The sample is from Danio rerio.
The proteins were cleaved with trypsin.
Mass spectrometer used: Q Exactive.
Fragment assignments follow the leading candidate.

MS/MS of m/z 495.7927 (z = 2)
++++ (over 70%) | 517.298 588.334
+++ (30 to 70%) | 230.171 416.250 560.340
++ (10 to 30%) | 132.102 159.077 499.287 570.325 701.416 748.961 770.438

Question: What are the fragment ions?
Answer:
b3: 588.334
b2: 517.298
intact tag: 230.171
b1: 416.250
a3: 560.340
b2-18: 499.287
y1: 132.102
b3-18: 570.325
b4: 701.416
b5-18: 770.438
int(SA): 159.077

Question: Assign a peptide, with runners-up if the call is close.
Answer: (tmt)-WTAISAL
Match probability: 0.99